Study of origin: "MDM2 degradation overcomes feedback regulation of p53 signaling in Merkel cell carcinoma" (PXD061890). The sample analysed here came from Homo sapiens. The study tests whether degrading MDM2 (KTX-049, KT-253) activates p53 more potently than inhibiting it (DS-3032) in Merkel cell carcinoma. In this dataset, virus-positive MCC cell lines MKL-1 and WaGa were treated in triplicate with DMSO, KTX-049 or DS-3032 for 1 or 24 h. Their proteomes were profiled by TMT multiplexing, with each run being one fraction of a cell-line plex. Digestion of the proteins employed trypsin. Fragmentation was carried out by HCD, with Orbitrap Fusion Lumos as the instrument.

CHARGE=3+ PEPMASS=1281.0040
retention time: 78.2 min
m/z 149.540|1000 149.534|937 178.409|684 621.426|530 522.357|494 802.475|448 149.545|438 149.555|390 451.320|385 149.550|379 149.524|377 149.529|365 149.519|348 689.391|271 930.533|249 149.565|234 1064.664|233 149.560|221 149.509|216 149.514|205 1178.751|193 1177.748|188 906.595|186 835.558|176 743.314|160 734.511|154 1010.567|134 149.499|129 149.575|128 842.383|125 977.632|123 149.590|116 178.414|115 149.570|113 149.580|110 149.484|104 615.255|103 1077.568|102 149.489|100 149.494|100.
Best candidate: [+304.2071]-ANQAIQM[+15.9949]AC[+57.0215]QSLGEPGC[+57.0215]TQAQVLSAATIVAK[+304.2071], probability 90%
PTMs: a TMTpro tag on the N-terminus, oxidation on M7, carbamidomethylation on C9, carbamidomethylation on C17 and a TMTpro tag on K31 | Protein: Talin-1 (TLN1, Q9Y490) | Residues: 1470-1500 | Protein's organism: Homo sapiens | Order not fixed by the main ion series: A1-A4, A8-V22
Fragment annotation: 451.32 = y1 +K[+304.2071], 522.36 = y2 +A, 621.43 = y3 +V, 734.51 = y4 +I, 835.56 = y5 +T, 906.60 = y6 +A, 977.63 = y7 +A, 1064.66 = y8 +S, 1177.75 = y9 +L, 689.39 = b4, 802.48 = b5 +I, 930.53 = b6 +Q, 1077.57 = b7 +M[+15.9949], 615.26 = int. PGC[+57.0215]TQA, 1178.75 = y9 isotope